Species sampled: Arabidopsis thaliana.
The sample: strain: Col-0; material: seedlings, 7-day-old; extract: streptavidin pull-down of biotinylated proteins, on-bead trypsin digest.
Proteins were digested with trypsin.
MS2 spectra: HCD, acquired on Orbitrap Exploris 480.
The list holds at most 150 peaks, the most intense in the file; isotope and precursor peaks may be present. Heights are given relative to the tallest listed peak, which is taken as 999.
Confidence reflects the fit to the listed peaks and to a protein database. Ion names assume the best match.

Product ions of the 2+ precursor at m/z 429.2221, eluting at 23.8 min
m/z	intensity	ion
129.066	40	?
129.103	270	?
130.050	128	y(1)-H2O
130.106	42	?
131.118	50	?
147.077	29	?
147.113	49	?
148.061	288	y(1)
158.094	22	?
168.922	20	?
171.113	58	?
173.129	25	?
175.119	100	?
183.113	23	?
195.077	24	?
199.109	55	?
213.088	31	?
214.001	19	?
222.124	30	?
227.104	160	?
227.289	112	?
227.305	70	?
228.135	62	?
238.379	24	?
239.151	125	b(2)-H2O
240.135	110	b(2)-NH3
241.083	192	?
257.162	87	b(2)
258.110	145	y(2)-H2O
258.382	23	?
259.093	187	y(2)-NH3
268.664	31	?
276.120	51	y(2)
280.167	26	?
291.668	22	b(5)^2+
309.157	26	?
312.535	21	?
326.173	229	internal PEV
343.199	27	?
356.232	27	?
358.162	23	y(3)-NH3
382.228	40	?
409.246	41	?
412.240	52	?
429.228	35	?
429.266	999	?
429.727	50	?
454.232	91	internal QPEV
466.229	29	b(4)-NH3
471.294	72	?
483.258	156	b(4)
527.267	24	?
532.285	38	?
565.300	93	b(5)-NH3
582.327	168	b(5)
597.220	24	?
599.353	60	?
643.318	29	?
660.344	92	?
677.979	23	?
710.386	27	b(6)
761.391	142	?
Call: KQPEVQE
Reliability: 0.90
Modified residues: none | Chemical formula: C36H60N10O14 | Matched intensity: 36% | Bond coverage: 4 of 6 | Neutral mass: 856.430 Da